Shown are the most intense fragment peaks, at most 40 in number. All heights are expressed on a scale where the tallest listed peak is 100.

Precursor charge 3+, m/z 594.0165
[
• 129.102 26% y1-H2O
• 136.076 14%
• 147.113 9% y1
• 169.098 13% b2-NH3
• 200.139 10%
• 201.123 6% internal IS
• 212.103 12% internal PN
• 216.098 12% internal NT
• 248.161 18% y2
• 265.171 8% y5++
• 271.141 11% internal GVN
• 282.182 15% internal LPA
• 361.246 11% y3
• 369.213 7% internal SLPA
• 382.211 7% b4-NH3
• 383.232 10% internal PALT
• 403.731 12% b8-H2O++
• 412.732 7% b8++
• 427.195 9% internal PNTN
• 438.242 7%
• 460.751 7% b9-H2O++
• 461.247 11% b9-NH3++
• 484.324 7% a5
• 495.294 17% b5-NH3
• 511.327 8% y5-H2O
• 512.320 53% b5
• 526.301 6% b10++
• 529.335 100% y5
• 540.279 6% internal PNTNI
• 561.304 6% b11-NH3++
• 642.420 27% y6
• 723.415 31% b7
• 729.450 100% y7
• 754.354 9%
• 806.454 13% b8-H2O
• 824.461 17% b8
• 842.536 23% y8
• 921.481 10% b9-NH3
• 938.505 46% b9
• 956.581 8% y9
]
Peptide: KGVNLPNTNISLPALTK [secure, 99%]
Formula: C79H138N22O24
Precursor error: +1.3 ppm
Share of listed intensity explained: 95%
Bond coverage: 10 of 16
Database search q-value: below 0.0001
Measured neutral mass: 1779.028 Da
Stretches of unproven order: K1-L5, P6-N7, P13-A14

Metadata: Organism: Maribacter sp. MAR_2009_72. Conditions of this sample: strain: MAR_2009_72 (DSM 29384); material: cells; medium: HaHa_100V with 0.3 g/L casamino acids; treatment: galactose; dose: 2 g/L; time: harvest at OD600 0.25. For digestion, trypsin was used. Instrument: Q Exactive HF; fragmentation: HCD.